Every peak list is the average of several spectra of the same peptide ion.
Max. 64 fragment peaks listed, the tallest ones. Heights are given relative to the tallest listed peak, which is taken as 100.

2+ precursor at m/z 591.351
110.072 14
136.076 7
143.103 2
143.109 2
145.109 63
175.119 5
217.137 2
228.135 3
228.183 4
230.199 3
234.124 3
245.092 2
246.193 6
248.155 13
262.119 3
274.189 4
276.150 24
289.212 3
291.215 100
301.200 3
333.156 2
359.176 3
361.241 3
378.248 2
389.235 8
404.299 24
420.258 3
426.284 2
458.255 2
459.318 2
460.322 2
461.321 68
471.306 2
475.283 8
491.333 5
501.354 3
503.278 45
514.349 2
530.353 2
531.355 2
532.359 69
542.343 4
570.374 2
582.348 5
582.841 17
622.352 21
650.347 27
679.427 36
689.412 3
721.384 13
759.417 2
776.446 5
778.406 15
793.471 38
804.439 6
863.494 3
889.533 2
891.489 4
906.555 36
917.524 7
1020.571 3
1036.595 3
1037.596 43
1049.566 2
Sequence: [+144.1021]-MLNFAGIK[+144.1021], 0.99
Modified residues: an iTRAQ 4-plex tag on the N-terminus and an iTRAQ 4-plex tag on K8
Molecular formula: C49[13C]6H92N12[15N]2O12S
Theoretical neutral mass: 1180.6882 Da
Cleavages seen: 7 of 7
Residues whose order the peaks leave open: none
Annotated peaks: 145.11 [whole tag], 228.14 [internal-LN], 234.12 [internal-NF-CO], 248.16 [a1], 262.12 [internal-NF], 274.19 [y1-NH3], 276.15 [b1], 291.22 [y1], 333.16 [internal-NFA], 361.24 [a2], 389.24 [b2], 404.30 [y2], 461.32 [y3], 475.28 [a3], 503.28 [b3], 514.35 [y4-H2O], 532.36 [y4], 582.35 [p-H2O++], 582.84 [p-NH3++], 622.35 [a4], 650.35 [b4], 679.43 [y5], 721.38 [b5], 776.45 [y6-NH3], 778.41 [b6], 793.47 [y6], 863.49 [a7], 889.53 [y7-NH3], 891.49 [b7], 906.56 [y7]

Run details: The material is from Plasmodium falciparum. The fragmentation method was HCD.